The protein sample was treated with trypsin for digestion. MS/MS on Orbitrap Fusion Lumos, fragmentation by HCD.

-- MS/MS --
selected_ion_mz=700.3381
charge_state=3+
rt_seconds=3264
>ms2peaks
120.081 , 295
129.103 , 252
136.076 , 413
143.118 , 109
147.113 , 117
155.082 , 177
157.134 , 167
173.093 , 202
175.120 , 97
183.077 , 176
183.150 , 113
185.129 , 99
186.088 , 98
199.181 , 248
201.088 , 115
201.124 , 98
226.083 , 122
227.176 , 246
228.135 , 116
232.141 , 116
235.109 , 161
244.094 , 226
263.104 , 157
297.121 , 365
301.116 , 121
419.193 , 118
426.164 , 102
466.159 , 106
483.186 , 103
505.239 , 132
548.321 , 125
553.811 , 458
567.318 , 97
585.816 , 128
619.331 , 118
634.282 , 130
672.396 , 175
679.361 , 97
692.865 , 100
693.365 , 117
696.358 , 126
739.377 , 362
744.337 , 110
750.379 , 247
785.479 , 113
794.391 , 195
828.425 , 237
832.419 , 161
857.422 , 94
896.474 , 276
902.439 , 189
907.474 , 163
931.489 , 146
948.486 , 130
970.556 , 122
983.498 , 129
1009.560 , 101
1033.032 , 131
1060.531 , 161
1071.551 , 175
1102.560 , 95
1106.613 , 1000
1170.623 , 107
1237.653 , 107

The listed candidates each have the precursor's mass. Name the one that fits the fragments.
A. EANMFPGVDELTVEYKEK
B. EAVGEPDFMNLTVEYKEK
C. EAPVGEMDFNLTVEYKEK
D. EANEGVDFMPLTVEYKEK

Pick D, EANEGVDFMPLTVEYKEK. Matched b and y ion counts: 6 for A, 6 for B, 6 for C and 13 for D.

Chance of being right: 99%
Peak assignments: y1 (147.113); y4 (567.318); y5 (696.358); y7 (896.474); y8 (1009.560); y9 (1106.613); y9^2+ (553.811); y10 (1237.653); y10^2+ (619.331); y11^2+ (692.865); y12^2+ (750.379); y14^2+ (828.425); b2 (201.088); y1-H2O (129.103); b2-H2O (183.077); b3-H2O (297.121); b4-H2O (426.164); b5-H2O (483.186); a2 (173.093); int AN (186.088); int TV (201.124); int NE-H2O (226.083); int DF-CO (235.109); int NE (244.094); int DF (263.104); int NEG (301.116); int GVDF (419.193); immonium F (120.081); immonium Y (136.076); y11^2+ 13C (693.365)
Likely also present: ARPEIGDYPFTTIHPNVGVVETGDGR (4+, m/z 700.10): y1 (175.120); y2 (232.141); y5 (505.239); y6 (634.282); b7 (739.377); y8 (832.419); b8 (902.439)